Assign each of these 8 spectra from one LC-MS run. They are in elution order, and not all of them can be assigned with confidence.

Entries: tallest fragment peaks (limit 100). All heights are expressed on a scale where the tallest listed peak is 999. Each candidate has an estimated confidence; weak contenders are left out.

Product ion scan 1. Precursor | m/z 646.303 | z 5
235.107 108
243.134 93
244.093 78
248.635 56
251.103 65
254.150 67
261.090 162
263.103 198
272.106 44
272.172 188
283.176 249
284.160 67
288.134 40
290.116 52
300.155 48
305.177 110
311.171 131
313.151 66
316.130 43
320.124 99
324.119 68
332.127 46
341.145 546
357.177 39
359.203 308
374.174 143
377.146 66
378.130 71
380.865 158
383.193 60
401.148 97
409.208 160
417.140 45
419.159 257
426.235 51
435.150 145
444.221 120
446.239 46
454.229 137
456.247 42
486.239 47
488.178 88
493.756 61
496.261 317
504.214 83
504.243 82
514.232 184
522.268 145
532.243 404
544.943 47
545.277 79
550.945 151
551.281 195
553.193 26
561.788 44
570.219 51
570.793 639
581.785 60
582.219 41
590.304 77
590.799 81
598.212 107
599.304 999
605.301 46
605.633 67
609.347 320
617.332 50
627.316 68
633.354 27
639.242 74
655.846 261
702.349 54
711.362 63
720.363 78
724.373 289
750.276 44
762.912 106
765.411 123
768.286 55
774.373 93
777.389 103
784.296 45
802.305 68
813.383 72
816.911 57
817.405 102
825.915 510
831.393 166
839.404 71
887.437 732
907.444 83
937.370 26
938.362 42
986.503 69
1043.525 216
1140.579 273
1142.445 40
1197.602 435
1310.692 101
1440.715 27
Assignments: 599.304 y11++, 887.437 y7, 570.793 y10++, 341.145 internal-PNE, 825.915 y15++, 1197.602 y11, 532.243 b5, 609.347 y5, 496.261 y4, 359.203 y3, 724.373 y6, 1140.579 y10, 655.846 y12++, 419.159 b4, 1043.525 y9, 263.103 internal-DF, 551.281 y15+++ isotope, 272.172 y2, 514.232 b5-H2O, 831.393 b8, 261.090 internal-ME, 380.865 y10+++, 550.945 y15+++, 522.268 y9++, 435.150 internal-GDFD, 374.174 internal-MEL, 454.229 internal-PNEI, 311.171 internal-GPGV, 444.221 y7++, 305.177 y5++, 235.107 internal-DF-CO, 777.389 y14++, 817.405 y15-NH3++, 1310.692 y12, 320.124 internal-FGD, 401.148 b4-H2O, 774.373 b7, 243.134 internal-EL, 907.444 y16++, 244.093 internal-NE, 720.363 y13++, 590.304 y11-H2O++, 813.383 b8-H2O, 378.130 internal-DFD, 986.503 y8, 627.316 b6-H2O, 605.633 y16+++ isotope, 254.150 internal-PGV, 377.146 internal-GFGD, 711.362 y13-H2O++, 493.756 y8++, 816.911 y15-H2O++, 248.635 y4++, 290.116 b3, 300.155 internal-LEG, 605.301 y16+++, 332.127 internal-AME, 561.788 y10-H2O++, 272.106 b3-H2O, 357.177 internal-NEI
Likeliest peptide: SAMELLEGFGDFDYPNEIGPGVYDIHSPR at M+2
Match confidence: high
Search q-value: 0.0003; Protein match: 5-methyltetrahydropteroyltriglutamate--homocysteine methyltransferase (metE, Q0K0V6)

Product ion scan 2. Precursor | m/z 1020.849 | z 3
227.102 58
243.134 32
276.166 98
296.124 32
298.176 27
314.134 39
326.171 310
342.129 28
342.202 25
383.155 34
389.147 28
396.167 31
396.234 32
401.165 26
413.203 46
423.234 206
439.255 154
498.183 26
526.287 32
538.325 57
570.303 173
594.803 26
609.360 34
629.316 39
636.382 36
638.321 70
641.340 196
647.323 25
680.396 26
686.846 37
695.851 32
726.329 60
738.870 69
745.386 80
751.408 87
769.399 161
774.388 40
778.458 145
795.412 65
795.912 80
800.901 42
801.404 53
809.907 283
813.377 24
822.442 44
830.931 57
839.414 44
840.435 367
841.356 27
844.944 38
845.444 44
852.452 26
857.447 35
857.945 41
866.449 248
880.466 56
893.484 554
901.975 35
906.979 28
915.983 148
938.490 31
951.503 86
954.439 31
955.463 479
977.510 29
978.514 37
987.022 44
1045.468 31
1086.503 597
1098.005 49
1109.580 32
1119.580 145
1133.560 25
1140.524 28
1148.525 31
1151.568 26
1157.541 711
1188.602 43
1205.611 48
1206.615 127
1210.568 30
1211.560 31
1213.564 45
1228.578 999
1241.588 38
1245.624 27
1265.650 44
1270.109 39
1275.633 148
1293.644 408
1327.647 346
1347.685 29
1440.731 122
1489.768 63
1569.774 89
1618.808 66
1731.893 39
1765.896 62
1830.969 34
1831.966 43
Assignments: 1228.578 y11, 1157.541 y10, 1086.503 y9, 893.484 b9, 955.463 y8, 1293.644 b13, 840.435 y7, 1327.647 y12, 326.171 internal-IDP, 809.907 b16++, 866.449 b17++, 423.234 y3, 641.340 y5, 570.303 y4, 769.399 y6, 439.255 internal-PVEL, 915.983 b18++, 1275.633 b13-H2O, 778.458 b8, 1119.580 b11, 1206.615 b12, 1440.731 y13, 276.166 y2, 1569.774 y14, 951.503 b19++, 745.386 b15++, 638.321 b13-H2O++, 1618.808 b16, 1489.768 b15, 1765.896 y16, 227.102 internal-PE, 538.325 internal-PVELV, 801.404 b16-H2O++ isotope, 413.203 internal-SPVE, 987.022 b20++, 1265.650 a13, 1188.602 b12-H2O, 1831.966 b18 isotope, 800.901 b16-H2O++, 857.945 b17-H2O++ isotope, 1731.893 b17, 314.134 internal-PES, 686.846 b14-H2O++, 978.514 b20-NH3++, 636.382 internal-PRPTAI, 857.447 b17-H2O++, 609.360 internal-PVELVA, 1830.969 b18, 296.124 internal-PES-H2O, 243.134 internal-EL, 396.234 b4, 695.851 b14++, 1211.560 y11-NH3, 1210.568 y11-H2O, 906.979 b18-H2O++, 1140.524 y10-NH3, 342.129 internal-DPE, 389.147 internal-AAMD, 401.165 internal-PESS, 594.803 b12-H2O++, 647.323 b13++, 342.202 internal-VEL
Likeliest peptide: AAPRPTAIDPESSPVELVAAMDAQAFFTR at M+2
Match confidence: high
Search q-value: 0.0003; Protein match: DUF1254 domain-containing protein (H16_B1582, Q0K0V5)

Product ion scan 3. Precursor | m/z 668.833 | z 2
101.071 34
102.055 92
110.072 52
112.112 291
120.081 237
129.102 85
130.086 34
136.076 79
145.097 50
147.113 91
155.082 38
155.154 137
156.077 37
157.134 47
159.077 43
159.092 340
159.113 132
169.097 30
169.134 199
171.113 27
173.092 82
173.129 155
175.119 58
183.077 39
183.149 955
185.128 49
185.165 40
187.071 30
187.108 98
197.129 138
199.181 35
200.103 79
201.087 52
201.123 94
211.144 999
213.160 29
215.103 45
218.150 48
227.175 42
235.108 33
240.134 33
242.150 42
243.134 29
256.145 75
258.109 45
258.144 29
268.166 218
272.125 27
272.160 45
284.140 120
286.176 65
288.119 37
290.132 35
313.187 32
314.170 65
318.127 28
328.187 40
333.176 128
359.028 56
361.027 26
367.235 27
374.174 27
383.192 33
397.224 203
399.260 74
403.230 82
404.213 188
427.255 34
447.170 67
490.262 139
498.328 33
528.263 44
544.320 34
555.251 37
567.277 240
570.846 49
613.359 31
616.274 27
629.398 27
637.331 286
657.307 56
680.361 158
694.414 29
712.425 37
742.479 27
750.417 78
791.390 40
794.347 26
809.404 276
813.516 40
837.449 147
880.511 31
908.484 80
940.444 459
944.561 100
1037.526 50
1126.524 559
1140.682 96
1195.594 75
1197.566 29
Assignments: 211.144 b2, 183.149 a2, 1126.524 y9, 940.444 y8, 159.092 imm W, 112.112 a1, 809.404 y7, 567.277 y5, 397.224 b3, 404.213 y4, 680.361 y6, 333.176 y3, 284.140 y5++, 102.055 imm E, 147.113 y1, 129.102 y1-H2O, 136.076 imm Y, 447.170 internal-WME, 657.307 b5, 258.109 internal-AGE, 528.263 b4, 159.077 internal-GE-CO, 791.390 y7-H2O, 555.251 y9-NH3++, 290.132 internal-WM-CO, 130.086 y1-NH3, 235.108 internal-YA, 187.071 internal-GE, 258.144 y2-H2O, 243.134 internal-EI, 1197.566 y10, 318.127 internal-WM, 374.174 internal-MEI
Likeliest peptide: [Delta:H(2)C(2)]-IAWMEIYAGEK
Match confidence: fairly high
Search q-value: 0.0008; Protein match: Isocitrate dehydrogenase [NADP] (icd1, Q0K790)

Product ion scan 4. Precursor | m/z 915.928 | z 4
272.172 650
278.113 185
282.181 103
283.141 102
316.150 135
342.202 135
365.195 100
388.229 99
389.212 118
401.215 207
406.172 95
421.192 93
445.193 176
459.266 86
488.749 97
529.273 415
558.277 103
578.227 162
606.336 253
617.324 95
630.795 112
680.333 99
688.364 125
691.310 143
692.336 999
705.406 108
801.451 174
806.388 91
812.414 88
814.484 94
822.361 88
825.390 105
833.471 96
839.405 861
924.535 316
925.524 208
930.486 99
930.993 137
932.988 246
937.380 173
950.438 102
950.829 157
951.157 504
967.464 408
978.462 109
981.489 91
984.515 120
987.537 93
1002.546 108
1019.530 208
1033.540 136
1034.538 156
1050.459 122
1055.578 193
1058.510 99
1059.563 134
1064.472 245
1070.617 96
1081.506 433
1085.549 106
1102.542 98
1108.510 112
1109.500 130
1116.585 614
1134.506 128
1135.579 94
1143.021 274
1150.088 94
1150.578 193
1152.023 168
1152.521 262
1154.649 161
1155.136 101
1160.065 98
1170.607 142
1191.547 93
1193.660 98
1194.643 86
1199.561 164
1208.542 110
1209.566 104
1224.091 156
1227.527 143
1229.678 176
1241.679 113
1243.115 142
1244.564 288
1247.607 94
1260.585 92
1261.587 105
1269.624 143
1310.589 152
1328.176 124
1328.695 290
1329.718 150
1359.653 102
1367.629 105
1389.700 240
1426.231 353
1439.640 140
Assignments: 692.336 y5, 839.405 y6, 272.172 y2, 1081.506 y8, 529.273 y4, 967.464 y7, 1244.564 y9, 1143.021 b21-H2O++, 1152.521 b21++ isotope, 1064.472 y8-NH3, 401.215 y3, 937.380 b8, 1152.023 b21++, 1199.561 b22-H2O++, 578.227 b5, 691.310 b6, 1050.459 b9, 1108.510 b20++, 1208.542 b11, 978.462 b18++, 950.438 y7-NH3, 406.172 internal-YNQ
Likeliest peptide: M[Oxidation]GPFELMDLTGLDVSHPVMESIYNQFYQEPR at M+1
Match confidence: high
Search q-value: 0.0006; Protein match: 3-hydroxyacyl-CoA dehydrogenase (paaH2, Q0KCM8)

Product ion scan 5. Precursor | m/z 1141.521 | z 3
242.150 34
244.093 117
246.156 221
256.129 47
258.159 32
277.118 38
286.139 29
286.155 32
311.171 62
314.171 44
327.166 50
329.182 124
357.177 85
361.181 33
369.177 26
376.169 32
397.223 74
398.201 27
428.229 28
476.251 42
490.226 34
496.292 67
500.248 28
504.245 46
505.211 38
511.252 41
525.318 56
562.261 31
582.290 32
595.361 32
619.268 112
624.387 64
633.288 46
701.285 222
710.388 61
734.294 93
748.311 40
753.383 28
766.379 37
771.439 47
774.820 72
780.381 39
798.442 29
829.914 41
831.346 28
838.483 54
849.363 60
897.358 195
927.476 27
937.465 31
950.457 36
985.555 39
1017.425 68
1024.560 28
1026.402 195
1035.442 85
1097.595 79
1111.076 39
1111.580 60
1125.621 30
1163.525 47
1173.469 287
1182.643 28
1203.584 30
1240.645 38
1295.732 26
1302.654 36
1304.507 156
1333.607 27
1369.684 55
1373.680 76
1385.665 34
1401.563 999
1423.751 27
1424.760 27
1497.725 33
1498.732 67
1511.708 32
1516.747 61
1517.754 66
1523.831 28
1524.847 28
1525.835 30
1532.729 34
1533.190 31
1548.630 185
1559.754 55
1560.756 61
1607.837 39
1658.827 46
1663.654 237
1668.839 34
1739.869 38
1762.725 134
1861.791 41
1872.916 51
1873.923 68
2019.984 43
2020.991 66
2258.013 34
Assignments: 1401.563 y11, 1173.469 y9, 1663.654 y13, 701.285 y11++, 246.156 y2, 897.358 y7, 1026.402 y8, 1548.630 y12, 1304.507 y10, 1762.725 y14, 329.182 a4, 244.093 b3, 619.268 y5, 734.294 y6, 1035.442 b9, 357.177 b4, 1373.680 b12, 397.223 internal-PLW, 774.820 y12++, 1873.923 b16 isotope, 1017.425 b9-H2O, 496.292 internal-PLWV, 2020.991 b17 isotope, 710.388 internal-PLWVVD, 1560.756 b13 isotope, 849.363 b8, 525.318 internal-WKPL, 1559.754 b13, 1872.916 b16, 1658.827 b14, 633.288 b6, 504.245 b5, 314.171 internal-VVD, 2019.984 b17, 476.251 a5, 829.914 b14++, 1861.791 y15, 748.311 b7, 780.381 b13++, 1739.869 b15-H2O, 277.118 internal-FE, 505.211 internal-PMFE, 490.226 y4, 2258.013 y18, 361.181 y3, 595.361 internal-PLWVV, 286.155 internal-WV, 376.169 internal-FPM, 258.159 internal-WV-CO, 286.139 internal-N[Deamidated]GL, 500.248 internal-WVVD, 831.346 b8-H2O
Likeliest peptide: AN[Deamidated]GLFEDTWKPLWVVDFPMFEYDEEDAR at M+2
Match confidence: fairly high
Protein match: Aspartate--tRNA(Asp/Asn) ligase (aspS, Q0KEG8)

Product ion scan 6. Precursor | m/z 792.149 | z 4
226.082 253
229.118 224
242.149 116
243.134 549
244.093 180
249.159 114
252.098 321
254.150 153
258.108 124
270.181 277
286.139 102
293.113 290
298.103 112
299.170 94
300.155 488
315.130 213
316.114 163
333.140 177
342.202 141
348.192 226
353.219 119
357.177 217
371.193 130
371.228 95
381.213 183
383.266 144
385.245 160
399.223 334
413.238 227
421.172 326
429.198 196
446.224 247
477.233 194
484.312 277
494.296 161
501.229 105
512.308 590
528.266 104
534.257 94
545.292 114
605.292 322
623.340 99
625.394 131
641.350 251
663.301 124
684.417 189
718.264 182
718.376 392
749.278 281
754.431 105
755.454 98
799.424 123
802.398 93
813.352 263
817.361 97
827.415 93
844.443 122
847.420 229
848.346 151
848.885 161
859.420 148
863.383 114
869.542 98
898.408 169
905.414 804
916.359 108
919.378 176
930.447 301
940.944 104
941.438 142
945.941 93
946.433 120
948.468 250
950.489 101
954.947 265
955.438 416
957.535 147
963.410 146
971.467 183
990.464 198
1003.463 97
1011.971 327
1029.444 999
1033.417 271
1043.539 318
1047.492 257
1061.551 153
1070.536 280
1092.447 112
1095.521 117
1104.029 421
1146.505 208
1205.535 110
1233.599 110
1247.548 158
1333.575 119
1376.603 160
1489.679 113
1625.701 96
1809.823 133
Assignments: 905.414 b15++, 300.155 internal-IEG, 1104.029 b19++, 718.376 b6, 399.223 internal-EGIV, 421.172 internal-YEQ, 605.292 b5, 1043.539 b9-H2O, 270.181 internal-GIV, 954.947 b16++, 1047.492 b18++, 641.350 y6-NH3, 948.468 b8, 446.224 y4, 847.420 b7, 413.238 internal-IIEG, 348.192 b3, 357.177 internal-LEN, 315.130 y3-H2O, 990.464 b17++, 429.198 y4-NH3, 477.233 b4, 333.140 y3, 316.114 y3-NH3, 1061.551 b9, 383.266 internal-GIVL, 342.202 internal-VLE, 1809.823 b15, 371.193 internal-EQL, 844.443 y8, 946.433 b16-NH3++, 1095.521 b19-NH3++, 545.292 y5, 528.266 y5-NH3, 286.139 internal-DVA, 534.257 internal-IYEQ, 299.170 internal-ANI, 827.415 y8-NH3, 945.941 b16-H2O++
Likeliest peptide: AIYEQLETITDKC[Carbamidomethyl]EDVANIIEGIVLENA at M+2
Match confidence: high
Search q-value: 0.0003; Protein match: DUF47 domain-containing protein (H16_A2274, Q0K9F0)

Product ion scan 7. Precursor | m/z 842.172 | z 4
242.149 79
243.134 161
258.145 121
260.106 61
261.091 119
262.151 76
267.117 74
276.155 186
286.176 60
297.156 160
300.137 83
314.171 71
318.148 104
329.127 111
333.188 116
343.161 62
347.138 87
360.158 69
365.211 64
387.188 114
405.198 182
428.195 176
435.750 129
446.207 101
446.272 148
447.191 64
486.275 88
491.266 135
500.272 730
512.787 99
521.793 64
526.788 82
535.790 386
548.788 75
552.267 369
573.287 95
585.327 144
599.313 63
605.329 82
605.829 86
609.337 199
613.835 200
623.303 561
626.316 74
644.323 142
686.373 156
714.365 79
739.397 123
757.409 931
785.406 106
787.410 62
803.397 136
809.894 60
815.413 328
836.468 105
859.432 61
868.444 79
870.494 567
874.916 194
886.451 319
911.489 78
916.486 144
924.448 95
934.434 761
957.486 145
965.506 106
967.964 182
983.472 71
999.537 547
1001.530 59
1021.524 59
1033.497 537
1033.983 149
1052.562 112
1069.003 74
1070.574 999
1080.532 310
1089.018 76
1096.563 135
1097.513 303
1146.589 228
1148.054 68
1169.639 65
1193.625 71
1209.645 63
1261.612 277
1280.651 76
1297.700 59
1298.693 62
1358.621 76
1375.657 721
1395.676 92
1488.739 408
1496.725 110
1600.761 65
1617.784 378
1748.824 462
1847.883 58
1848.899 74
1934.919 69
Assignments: no assignments
Likeliest peptide: no confident match

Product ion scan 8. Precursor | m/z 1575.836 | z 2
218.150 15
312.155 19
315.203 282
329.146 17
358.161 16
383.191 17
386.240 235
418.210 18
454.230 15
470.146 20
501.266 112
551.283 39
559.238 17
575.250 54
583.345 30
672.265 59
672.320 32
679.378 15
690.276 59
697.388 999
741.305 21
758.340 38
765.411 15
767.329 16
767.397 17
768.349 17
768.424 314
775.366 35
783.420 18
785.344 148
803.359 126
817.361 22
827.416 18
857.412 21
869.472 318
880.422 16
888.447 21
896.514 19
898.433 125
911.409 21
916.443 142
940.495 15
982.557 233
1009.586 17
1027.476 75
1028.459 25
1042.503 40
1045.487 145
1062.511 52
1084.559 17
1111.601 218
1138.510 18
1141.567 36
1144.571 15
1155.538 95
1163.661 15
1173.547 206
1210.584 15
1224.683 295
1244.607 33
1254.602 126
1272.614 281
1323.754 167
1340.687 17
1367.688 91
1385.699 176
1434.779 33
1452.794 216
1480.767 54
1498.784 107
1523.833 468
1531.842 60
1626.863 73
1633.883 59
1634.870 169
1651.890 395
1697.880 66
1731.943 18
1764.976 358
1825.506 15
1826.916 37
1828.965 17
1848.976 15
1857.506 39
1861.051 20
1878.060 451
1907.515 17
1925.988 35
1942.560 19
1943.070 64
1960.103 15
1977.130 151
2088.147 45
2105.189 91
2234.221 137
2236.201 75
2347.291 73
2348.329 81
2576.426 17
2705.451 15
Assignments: 697.388 y7, 1523.833 y15, 1878.060 y18, 1651.890 y16, 1764.976 y17, 869.472 y9, 768.424 y8, 1224.683 y12, 315.203 y3, 1272.614 b12, 386.240 y4, 982.557 y10, 1111.601 y11, 1452.794 y14, 1173.547 b11, 1385.699 b13, 1634.870 y16-NH3, 1323.754 y13, 1977.130 y19, 785.344 b8-H2O, 1045.487 b10, 916.443 b9, 2234.221 y21, 1254.602 b12-H2O, 803.359 b8, 898.433 b9-H2O, 501.266 y5, 1498.784 b14, 1155.538 b11-H2O, 2105.189 y20, 1367.688 b13-H2O, 1027.476 b10-H2O, 1697.880 b16, 672.265 b7-H2O, 1633.883 y16-H2O, 690.276 b7, 575.250 b6, 1480.767 b14-H2O, 2088.147 y20-NH3, 551.283 internal-PVDAPA, 1826.916 b17, 775.366 a8, 1925.988 b18, 1434.779 y14-H2O, 888.447 a9, 312.155 internal-PVD, 329.146 internal-QAE, 383.191 internal-APVD, 358.161 internal-EDL, 679.378 y7-H2O, 1960.103 y19-NH3, 218.150 y2
Likeliest peptide: MGTGVEDLLEQVLLQAEVLELTAPVDAPAK at M+1
Match confidence: high
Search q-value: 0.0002; Protein match: Translation initiation factor IF-2 (infB, Q0K9B9)

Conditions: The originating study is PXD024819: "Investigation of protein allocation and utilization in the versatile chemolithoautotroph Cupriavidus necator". The sample under study is from Cupriavidus necator H16. Sample details: strain: H16 (DSM 428); genome: GCA_000009285.2; material: whole cells; setting: chemostat steady state; medium: minimal medium, ammonium limitation (fructose carbon source); dilution rate: 0.20 per hour. Proteins were proteolysed with trypsin. Spectra were acquired by HCD fragmentation; the instrument was Q Exactive HF.